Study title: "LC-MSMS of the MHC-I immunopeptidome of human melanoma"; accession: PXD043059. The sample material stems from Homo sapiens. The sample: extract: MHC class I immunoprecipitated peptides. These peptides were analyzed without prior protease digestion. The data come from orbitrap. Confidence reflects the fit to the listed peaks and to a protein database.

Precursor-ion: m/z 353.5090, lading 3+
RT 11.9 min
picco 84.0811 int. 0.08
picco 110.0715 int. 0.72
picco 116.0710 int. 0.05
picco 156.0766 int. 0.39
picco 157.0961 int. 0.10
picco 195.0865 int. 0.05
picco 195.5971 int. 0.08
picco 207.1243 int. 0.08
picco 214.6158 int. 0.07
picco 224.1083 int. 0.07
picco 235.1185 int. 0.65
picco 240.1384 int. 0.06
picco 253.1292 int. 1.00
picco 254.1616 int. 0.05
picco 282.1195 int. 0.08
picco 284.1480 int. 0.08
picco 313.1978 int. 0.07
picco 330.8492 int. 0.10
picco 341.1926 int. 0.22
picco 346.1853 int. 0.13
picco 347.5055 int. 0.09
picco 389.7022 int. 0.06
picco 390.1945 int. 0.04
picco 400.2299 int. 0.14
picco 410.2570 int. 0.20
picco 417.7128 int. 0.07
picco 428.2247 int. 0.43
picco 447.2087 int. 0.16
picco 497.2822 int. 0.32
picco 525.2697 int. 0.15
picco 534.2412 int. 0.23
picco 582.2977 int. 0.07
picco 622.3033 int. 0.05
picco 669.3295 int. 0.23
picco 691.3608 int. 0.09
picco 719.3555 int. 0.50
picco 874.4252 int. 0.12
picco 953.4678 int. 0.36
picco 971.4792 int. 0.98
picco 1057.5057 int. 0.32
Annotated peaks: 156.0766 y1 +H, 253.1292 y2 +P, 195.5971 y3(2+) +H, 447.2087 y4 +G, 224.1083 y4(2+), 534.2412 y5 +S, 874.4252 y8 +RSP, 971.4792 y9 +P, 341.1926 b3 +SPR, 428.2247 b4 +S, 214.6158 b4(2+), 669.3295 b7 +PSG, 235.1185 y2-H2O, 953.4678 y9-H2O, 157.0961 a2, 313.1978 a3, 400.2299 a4, 347.5055 parent-H2O(3+), 195.0865 internal GH, 254.1616 internal PR, 282.1195 internal SGH, 582.2977 internal PRSPSG, 110.0715 imm H
Proposed peptides: {"SPRSPSGHPH": 0.99}
Share of listed intensity explained: 73% | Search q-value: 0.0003 | Protein match: Palladin (PALLD, Q8WX93) | Precursor neutral mass: 1057.505 Da | Stretches of unproven order: none